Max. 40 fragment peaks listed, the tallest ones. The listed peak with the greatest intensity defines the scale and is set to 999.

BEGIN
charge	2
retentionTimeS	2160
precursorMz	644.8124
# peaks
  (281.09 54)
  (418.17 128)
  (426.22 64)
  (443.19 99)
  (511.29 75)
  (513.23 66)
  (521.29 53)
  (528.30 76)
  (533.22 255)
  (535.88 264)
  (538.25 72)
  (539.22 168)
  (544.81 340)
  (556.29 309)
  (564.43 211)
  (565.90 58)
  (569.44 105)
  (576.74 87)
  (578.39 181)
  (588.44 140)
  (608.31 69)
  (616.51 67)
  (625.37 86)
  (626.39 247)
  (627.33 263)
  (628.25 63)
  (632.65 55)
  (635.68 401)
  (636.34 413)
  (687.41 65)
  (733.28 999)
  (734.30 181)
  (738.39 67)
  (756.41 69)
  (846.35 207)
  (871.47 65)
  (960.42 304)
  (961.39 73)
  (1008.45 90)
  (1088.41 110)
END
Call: LSQNLSLDHFD
Reliability: confident
Precursor mass error: +0.6 ppm
Neutral mass: 1287.610 Da
Stretches of unproven order: S6-L7
Fragment assignments:
281.09	y2+
418.17	y3+
426.22	b4-NH3+
443.19	b4+
528.30	a5+
533.22	y4+
535.88	y9-H2O++
538.25	b5-H2O+
539.22	b5-NH3+
544.81	y9++
556.29	b5+
578.39	b10++
588.44	y10++
625.37	b6-H2O+
635.68	prec-H2O++
733.28	y6+
734.30	y6+ M+1
738.39	b7-H2O+
756.41	b7+
846.35	y7+
871.47	b8+
960.42	y8+
961.39	y8+ M+1
1008.45	b9+
1088.41	y9+

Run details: Recorded for this sample: run type: standard; material: synthetic tryptic peptide pool. The fragmentation method was CID, and the measurements were made on Orbitrap Fusion ETD. Fragment tolerance: 0.5 m/z. The peptides are synthetic standards.